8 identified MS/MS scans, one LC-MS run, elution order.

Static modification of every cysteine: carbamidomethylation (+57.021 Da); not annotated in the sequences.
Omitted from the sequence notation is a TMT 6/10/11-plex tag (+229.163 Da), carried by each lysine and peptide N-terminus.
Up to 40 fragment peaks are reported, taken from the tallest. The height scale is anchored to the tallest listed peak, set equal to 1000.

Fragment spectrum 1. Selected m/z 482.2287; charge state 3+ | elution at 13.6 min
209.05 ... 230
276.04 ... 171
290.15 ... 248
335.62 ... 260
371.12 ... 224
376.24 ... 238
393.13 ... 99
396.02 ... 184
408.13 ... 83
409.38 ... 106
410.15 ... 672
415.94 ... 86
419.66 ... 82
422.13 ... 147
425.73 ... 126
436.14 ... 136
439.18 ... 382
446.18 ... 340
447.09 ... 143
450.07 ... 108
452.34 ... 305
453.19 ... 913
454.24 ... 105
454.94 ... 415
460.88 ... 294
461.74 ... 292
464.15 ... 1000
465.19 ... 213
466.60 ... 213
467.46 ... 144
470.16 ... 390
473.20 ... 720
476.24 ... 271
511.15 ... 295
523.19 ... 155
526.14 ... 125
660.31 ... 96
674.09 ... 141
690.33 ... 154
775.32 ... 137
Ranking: {"DEDADM[+15.9949]M[+15.9949]K": "90%"}
Intensity explained: 13%
Protein: Splicing factor C9orf78 (C9orf78, Q9NZ63)
Location: 110-117
Species: Homo sapiens
Identified fragments:
- 376.24: y1
- 393.13: y4++
- 446.18: a2
- 476.24: p-H2O+++
- 523.19: y2
- 660.31: b4
- 775.32: b5

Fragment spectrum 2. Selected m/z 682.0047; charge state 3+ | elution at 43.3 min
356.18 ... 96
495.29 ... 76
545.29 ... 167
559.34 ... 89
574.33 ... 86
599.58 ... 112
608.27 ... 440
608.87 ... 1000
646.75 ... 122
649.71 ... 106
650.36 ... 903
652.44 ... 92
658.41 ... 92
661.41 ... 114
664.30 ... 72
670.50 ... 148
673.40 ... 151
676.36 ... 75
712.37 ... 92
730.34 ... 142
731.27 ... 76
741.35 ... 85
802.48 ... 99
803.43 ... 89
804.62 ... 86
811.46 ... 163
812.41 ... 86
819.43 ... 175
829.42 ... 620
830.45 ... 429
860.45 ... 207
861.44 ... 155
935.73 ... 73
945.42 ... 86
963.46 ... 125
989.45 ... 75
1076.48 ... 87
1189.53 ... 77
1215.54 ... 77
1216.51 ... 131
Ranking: {"YYSSVPEEGGATHVYR": "99%"}
Intensity explained: 38%
Protein: A-kinase-interacting protein 1 (AKIP1, Q9NQ31)
Location: 103-118
Species: Homo sapiens
Identified fragments:
- 495.29: y9++
- 574.33: y4
- 608.27: y11++
- 649.71: b10++
- 712.37: b4-H2O
- 730.34: b4
- 731.27: b4 13C
- 811.46: b5-H2O
- 812.41: b5-H2O 13C
- 829.42: b5
- 830.45: b5 13C
- 860.45: y8
- 935.73: b15++
- 989.45: y9
- 1215.54: y11

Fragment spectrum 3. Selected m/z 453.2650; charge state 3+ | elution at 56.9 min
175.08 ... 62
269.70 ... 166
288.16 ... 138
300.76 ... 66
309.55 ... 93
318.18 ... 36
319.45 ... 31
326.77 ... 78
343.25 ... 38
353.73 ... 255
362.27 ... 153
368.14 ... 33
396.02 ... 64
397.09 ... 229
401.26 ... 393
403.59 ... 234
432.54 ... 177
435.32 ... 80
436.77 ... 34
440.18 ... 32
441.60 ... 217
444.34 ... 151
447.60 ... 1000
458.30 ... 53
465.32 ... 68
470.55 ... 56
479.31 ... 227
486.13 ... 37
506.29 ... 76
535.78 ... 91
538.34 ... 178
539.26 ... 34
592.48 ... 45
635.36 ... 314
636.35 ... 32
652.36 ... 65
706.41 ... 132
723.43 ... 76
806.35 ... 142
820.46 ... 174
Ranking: {"LYEANHLIR": "99%"}
Intensity explained: 67%
Protein: Kelch-like protein 28 (KLHL28, Q9NXS3)
Location: 237-245
Species: Homo sapiens
Identified fragments:
- 175.08: y1
- 269.70: y4++
- 288.16: y2
- 326.77: y5++
- 343.25: b1
- 353.73: b4++
- 362.27: y6++
- 401.26: y3
- 447.60: p-H2O+++
- 479.31: b6++
- 506.29: b2
- 535.78: b7++
- 538.34: y4
- 539.26: y4 13C
- 592.48: b8++
- 635.36: b3
- 636.35: b3 13C
- 652.36: y5
- 706.41: b4
- 723.43: y6
- 820.46: b5

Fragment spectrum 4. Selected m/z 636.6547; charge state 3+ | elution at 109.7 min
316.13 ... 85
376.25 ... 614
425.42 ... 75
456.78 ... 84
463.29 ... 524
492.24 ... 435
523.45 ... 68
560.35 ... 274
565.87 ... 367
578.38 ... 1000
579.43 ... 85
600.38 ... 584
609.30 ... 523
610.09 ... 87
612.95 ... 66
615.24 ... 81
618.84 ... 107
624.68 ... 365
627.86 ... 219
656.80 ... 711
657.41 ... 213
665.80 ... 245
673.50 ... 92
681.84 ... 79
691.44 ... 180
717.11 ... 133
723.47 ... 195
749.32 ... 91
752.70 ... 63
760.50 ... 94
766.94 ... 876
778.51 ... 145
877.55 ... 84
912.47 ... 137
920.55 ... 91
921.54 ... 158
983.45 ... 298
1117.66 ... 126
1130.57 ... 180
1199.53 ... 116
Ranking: {"CETEYAFSLDSK": "99%"}
Intensity explained: 78%
Protein: Protein TASOR 2 (TASOR2, Q5VWN6)
Location: 749-760
Species: Homo sapiens
Identified fragments:
- 376.25: y1
- 456.78: b5++
- 463.29: y2 or y6++
- 492.24: b6++
- 560.35: y3-H2O
- 565.87: b7++
- 578.38: y3
- 579.43: y3 13C
- 600.38: b8-H2O++
- 609.30: b8++
- 656.80: b9-H2O++
- 665.80: b9++
- 673.50: y4-H2O
- 691.44: y4
- 723.47: b10++
- 749.32: b4
- 766.94: b11++
- 778.51: y5
- 912.47: b5
- 983.45: b6
- 1130.57: b7
- 1199.53: b8-H2O

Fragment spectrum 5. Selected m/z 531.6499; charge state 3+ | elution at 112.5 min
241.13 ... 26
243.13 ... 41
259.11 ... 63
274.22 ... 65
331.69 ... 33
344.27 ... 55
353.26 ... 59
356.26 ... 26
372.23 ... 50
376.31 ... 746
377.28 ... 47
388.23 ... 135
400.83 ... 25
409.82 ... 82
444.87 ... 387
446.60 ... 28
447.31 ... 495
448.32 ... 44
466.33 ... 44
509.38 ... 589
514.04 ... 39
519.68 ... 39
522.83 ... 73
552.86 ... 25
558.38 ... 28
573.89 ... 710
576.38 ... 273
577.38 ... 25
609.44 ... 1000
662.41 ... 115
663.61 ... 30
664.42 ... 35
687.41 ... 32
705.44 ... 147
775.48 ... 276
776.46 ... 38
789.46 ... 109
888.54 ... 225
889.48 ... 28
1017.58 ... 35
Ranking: {"AM[+15.9949]TILLEEAK": "99%"}
Intensity explained: 78%
Protein: Double-stranded RNA-specific adenosine deaminase (ADAR, P55265)
Location: 565-574
Species: Homo sapiens
Identified fragments:
- 353.26: y4++
- 376.31: y1
- 377.28: y1 13C
- 388.23: b5++
- 400.83: y5-H2O++
- 409.82: y5++
- 444.87: b6++
- 447.31: y2
- 448.32: b2
- 466.33: y6++
- 509.38: b7++
- 522.83: y7++
- 558.38: y3-H2O
- 576.38: y3
- 577.38: y3 13C
- 609.44: b9++
- 662.41: b4
- 687.41: y4-H2O
- 705.44: y4
- 775.48: b5
- 776.46: b5 13C
- 888.54: b6
- 889.48: b6 13C
- 1017.58: b7

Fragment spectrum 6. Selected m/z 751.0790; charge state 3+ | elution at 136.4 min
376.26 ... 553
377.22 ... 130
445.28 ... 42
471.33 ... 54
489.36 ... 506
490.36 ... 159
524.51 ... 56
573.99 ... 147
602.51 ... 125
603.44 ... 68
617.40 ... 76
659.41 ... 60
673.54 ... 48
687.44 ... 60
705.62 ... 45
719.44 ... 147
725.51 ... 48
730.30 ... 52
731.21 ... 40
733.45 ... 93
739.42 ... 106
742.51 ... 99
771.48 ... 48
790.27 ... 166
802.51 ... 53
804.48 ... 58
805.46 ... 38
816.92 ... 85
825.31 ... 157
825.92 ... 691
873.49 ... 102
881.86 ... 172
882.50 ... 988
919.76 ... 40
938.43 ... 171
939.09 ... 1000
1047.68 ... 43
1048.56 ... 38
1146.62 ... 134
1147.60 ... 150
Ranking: {"NTPYVNEVSTDEALLK": "99%"}
Intensity explained: 44%
Protein: Centromere-associated protein E (CENPE, Q02224)
Location: 331-346
Species: Homo sapiens
Identified fragments:
- 376.26: y1
- 377.22: y1 13C
- 445.28: b2
- 471.33: y2-H2O
- 489.36: y2
- 490.36: y2 13C
- 573.99: b8++
- 602.51: y3
- 617.40: b9++
- 673.54: y4
- 687.44: b4-H2O
- 705.62: b4
- 725.51: b11++
- 790.27: b12++
- 802.51: y5
- 804.48: b5
- 805.46: b5 13C
- 825.31: b13++
- 881.86: b14++
- 938.43: b15++
- 1047.68: b7
- 1146.62: b8

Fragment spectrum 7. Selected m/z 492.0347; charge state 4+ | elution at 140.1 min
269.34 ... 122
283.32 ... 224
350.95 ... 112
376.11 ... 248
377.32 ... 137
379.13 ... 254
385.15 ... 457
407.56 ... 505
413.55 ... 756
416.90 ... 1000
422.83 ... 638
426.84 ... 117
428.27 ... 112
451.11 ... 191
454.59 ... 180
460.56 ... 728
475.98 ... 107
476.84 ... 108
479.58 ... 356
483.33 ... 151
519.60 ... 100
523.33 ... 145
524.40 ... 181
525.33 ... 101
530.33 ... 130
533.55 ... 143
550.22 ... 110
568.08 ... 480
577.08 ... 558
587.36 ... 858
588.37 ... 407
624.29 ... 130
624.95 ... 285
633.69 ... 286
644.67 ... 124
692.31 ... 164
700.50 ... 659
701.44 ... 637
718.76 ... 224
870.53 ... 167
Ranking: {"TPHLYSHSILGLLER": "99%"}
Intensity explained: 56%
Protein: Mitogen-activated protein kinase kinase kinase kinase 1 (MAP4K1, Q92918)
Location: 559-573
Species: Homo sapiens
Identified fragments:
- 283.32: b3++
- 350.95: y6++
- 385.15: b8+++
- 407.56: y7++
- 422.83: b9+++
- 428.27: b2
- 451.11: y8++
- 460.56: b10+++
- 479.58: b11+++
- 519.60: y9++
- 524.40: b7-H2O++
- 530.33: y4
- 533.55: b7++
- 577.08: b8++
- 587.36: y5
- 588.37: y5 13C
- 633.69: b9++
- 644.67: y11++
- 700.50: y6
- 718.76: b11++

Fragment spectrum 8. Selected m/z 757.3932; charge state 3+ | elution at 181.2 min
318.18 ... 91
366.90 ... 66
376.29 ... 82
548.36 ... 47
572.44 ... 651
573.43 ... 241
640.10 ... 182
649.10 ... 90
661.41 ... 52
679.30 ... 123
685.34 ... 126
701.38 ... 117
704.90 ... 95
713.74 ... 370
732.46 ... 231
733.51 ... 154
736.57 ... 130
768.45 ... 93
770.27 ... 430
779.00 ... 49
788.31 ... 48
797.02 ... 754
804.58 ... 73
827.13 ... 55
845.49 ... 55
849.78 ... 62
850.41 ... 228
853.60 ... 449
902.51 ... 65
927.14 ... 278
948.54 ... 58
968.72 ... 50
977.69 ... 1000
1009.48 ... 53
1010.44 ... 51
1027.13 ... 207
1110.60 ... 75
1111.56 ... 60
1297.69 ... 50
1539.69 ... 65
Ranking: {"M[+15.9949]FLENETWELCPVK": "90%"}
Intensity explained: 37%
Protein: Syndetin (VPS50, Q96JG6)
Location: 462-475
Species: Homo sapiens
Identified fragments:
- 366.90: y4++
- 376.29: y1
- 572.44: y3
- 573.43: y3 13C
- 640.10: b8-H2O++
- 649.10: b8++
- 713.74: b9++
- 732.46: y4
- 770.27: b10++
- 845.49: y5
- 849.78: b11++
- 1009.48: b6
- 1110.60: b7
- 1111.56: b7 13C

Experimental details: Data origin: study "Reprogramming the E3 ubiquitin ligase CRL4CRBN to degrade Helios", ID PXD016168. Sample source (organism): Homo sapiens. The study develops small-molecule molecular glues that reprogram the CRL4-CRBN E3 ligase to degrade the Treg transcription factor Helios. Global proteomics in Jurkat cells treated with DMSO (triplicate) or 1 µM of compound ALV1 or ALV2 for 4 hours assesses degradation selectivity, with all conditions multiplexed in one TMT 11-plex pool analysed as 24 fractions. Recorded for this sample: run type: fraction series; strain: Jurkat; material: cells; health: T-cell acute lymphoblastic leukemia cell line; time: 4 hours; tmt channels: vehicle (DMSO) x3, ALV1 1 µM, ALV2 1 µM; fraction: 7. The protein sample was treated with trypsin for digestion. Spectra were acquired by CID fragmentation; the instrument was Orbitrap Fusion Lumos. Fragment m/z values are accurate only to about 0.5.